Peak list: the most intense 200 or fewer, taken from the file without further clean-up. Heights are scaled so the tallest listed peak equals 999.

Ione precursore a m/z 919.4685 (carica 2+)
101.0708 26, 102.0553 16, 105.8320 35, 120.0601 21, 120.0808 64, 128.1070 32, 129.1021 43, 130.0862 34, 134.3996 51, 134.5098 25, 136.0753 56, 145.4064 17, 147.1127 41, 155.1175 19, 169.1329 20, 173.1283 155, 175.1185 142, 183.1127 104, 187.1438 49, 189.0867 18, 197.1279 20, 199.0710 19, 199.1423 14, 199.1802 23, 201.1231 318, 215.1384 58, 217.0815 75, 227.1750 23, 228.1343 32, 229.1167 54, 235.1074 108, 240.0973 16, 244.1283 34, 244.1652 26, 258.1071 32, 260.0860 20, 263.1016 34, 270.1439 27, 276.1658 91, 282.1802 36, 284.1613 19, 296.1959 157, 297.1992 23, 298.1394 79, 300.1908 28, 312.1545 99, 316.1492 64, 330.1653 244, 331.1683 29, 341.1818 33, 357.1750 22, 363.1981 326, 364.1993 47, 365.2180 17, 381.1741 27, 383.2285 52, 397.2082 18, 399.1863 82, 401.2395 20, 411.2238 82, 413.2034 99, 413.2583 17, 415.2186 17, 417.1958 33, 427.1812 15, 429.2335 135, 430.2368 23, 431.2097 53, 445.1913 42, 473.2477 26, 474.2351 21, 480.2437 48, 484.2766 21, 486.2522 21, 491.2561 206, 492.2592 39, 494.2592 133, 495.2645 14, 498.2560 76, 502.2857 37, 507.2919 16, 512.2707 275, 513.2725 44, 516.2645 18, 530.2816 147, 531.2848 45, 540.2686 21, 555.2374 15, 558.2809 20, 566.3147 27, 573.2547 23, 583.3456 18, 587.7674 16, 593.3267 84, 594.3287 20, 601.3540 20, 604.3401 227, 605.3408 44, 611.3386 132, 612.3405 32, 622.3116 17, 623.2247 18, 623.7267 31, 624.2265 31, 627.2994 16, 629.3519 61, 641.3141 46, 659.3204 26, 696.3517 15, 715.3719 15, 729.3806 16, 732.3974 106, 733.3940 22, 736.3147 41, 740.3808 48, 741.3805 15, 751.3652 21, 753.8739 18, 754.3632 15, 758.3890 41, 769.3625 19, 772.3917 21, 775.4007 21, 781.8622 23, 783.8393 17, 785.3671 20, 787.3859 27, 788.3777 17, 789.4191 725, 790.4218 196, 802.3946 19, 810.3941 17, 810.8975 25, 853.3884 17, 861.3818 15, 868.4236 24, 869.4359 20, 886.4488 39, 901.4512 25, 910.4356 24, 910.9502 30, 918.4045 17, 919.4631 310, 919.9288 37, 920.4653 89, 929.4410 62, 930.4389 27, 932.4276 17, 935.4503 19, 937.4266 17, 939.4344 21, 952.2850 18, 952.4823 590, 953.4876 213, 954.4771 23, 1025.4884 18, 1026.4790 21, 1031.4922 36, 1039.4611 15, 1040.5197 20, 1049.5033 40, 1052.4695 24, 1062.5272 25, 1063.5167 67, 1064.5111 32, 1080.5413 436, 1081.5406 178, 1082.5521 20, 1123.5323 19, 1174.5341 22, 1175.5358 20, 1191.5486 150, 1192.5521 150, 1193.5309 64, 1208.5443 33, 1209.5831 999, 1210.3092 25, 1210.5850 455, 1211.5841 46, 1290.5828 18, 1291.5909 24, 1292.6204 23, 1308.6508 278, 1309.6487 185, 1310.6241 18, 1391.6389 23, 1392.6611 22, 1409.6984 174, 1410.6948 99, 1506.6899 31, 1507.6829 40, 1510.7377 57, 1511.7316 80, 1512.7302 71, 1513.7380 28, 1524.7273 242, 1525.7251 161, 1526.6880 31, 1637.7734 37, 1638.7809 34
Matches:
#1 VTIDTVEQYGQLQSTR (very strong)
Chemical formula: C78H128N22O29
Calculated mass: 1836.9218 Da
Intensity explained: 72%
Backbone bonds with an ion: 14 of 15
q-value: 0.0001
Neutral mass: 1836.922 Da
Residues the ladder does not order: V1-T2
Fragment assignments:
mz,ion
1209.58,y10+
789.42,y7+
952.48,y8+
1210.59,y10+ iso1
1080.54,y9+
363.20,y3+
201.12,b2+
919.46,precursor++
1308.65,y11+
512.27,b5-H2O+
330.17,internal TID
1524.73,y13+
604.34,y5+
953.49,y8+ iso1
491.26,y4+
790.42,y7+ iso1
1309.65,y11+ iso1
1081.54,y9+ iso1
1409.70,y12+
1525.73,y13+ iso1
296.20,b3-H2O+
173.13,a2+
530.28,b5+
175.12,y1+
429.23,b4+
611.34,b6-H2O+
732.40,y6+
183.11,b2-H2O+
312.15,internal TID-H2O
1410.69,y12+ iso1
276.17,y2+
411.22,b4-H2O+
298.14,internal DTV-H2O
217.08,internal DT
1063.52,y9-NH3+
316.15,internal DTV
629.35,b6+
215.14,internal TI
136.08,imm(Y)
229.12,internal ID
431.21,internal TIDT
187.14,internal TI-CO
740.38,b7-H2O+
364.20,y3+ iso1
1211.58,y10+ iso2
531.28,b5+ iso1
605.34,y5+ iso1
513.27,b5-H2O+ iso1
445.19,internal DTVE
758.39,b7+
1049.50,b9+
886.45,b8+
492.26,y4+ iso1
502.29,a5+
258.11,internal EQ
1064.51,y9-NH3+ iso1
612.34,b6-H2O+ iso1
910.95,precursor-NH3++
331.17,internal TID iso1
473.25,y4-H2O+
101.07,imm(Q)
1062.53,y9-H2O+
810.90,y14-NH3++
297.20,b3-H2O+ iso1
430.24,b4+ iso1
357.18,internal VEQ
733.39,y6+ iso1
1392.66,y12-NH3+
772.39,y7-NH3+
197.13,internal TI-H2O
401.24,a4+
1082.55,y9+ iso2
601.35,a6+
935.45,y8-NH3+
199.07,internal DT-H2O
189.09,internal ST
240.10,internal EQ-H2O
102.06,imm(E)
696.35,y12-H2O++
741.38,b7-H2O+ iso1
715.37,y6-NH3+

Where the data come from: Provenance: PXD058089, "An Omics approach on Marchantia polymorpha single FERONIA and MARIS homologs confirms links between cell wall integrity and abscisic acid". The sample analysed here came from Marchantia polymorpha. Sample conditions: run type: fraction series; material: thallus with rhizoids; pooled conditions: Tak-1, Tak-2, Mpfer-1, Mpmri-1; extract: strong cation exchange fractionation; fraction: SCX fraction 5. The proteins had been digested by trypsin. These are HCD spectra acquired on Q Exactive Plus.